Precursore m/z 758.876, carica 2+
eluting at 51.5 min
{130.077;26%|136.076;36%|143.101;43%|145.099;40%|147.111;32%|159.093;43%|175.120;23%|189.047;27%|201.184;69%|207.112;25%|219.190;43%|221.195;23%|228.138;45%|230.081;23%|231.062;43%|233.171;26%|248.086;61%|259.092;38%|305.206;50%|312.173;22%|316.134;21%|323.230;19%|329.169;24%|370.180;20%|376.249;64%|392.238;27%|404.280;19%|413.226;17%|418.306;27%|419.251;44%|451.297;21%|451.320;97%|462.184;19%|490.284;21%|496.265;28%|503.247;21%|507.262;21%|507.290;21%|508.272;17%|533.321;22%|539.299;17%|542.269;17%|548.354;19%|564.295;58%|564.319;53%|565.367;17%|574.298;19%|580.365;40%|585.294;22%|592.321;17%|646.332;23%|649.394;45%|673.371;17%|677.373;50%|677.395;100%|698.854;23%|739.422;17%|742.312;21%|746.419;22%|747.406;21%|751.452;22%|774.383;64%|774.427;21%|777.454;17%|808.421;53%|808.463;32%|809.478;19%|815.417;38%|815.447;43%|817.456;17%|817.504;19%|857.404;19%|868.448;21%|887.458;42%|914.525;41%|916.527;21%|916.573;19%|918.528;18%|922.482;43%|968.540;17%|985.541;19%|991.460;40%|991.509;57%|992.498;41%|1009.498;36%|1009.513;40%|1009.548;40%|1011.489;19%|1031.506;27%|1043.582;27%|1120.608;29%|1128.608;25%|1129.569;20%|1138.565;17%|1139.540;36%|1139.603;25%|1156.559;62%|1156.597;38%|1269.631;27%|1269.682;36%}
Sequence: (itraq8)-AMGIMNSFIND (confident)
Formula: C58[13C]7H105N16[15N]O20S2; Theoretical neutral mass: 1515.7368 Da; Intensity explained: 23%; Bond coverage: 9 of 10; Observed mass: 1515.737 Da
Ions assigned:
230.081	y2-H2O
231.062	y2-NH3
248.086	y2
376.249	b1
507.290	b2
564.319	b3
677.395	b4
808.421	b5
922.482	b6
991.509	b7-H2O
992.498	b7-NH3
1009.513	b7
1138.565	b8-H2O
1139.540	b8-NH3
1156.597	b8
1269.682	b9

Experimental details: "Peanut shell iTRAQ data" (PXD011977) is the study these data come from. Sample species: Arachis hypogaea. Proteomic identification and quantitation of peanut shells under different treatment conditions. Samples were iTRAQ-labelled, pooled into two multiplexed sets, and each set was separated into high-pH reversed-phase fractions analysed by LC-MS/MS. Cleavage enzyme: trypsin. The mass spectrometer used for acquisition was TripleTOF 5600.